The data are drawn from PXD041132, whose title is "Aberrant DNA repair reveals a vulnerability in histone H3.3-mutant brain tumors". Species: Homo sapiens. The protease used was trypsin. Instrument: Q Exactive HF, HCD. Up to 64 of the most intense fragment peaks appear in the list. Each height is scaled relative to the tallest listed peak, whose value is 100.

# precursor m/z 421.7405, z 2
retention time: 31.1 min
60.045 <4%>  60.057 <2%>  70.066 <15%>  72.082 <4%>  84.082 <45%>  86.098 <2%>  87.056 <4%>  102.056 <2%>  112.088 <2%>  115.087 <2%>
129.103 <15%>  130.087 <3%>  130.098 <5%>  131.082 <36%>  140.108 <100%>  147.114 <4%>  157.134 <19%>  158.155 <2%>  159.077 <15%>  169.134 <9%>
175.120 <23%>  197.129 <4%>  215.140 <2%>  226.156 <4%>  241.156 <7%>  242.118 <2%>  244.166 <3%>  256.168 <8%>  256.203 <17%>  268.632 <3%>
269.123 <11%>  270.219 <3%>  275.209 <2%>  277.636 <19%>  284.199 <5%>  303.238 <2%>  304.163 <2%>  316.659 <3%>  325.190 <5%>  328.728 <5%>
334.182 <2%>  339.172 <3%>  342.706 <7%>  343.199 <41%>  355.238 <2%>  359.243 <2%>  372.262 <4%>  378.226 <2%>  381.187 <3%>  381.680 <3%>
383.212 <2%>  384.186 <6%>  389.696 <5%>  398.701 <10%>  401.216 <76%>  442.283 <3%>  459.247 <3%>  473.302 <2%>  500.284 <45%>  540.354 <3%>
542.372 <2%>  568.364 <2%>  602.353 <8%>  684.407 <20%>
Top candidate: SAK(prop)VPER
Reliability: 0.90
Chemical formula: C36H63N11O12; Matched intensity: 52%; Taxon: Homo sapiens; Residues whose order the peaks leave open: none
Peaks accounted for: 401.216: y3, 500.284: y4, 343.199: b3, 131.082: a2, 175.120: y1, 684.407: y5, 256.203: internal K(prop)V-CO, 70.066: P immonium, 159.077: b2, 169.134: internal VP-CO, 256.168: internal AK(prop), 342.706: y5²⁺, 384.186: y3-NH3, 284.199: internal K(prop)V, 325.190: b3-H2O, 72.082: V immonium, 60.045: a1, 197.129: internal VP, 112.088: R-NH3 immonium, 355.238: internal AK(prop)V, 102.056: E immonium, 378.226: y6²⁺, 304.163: y2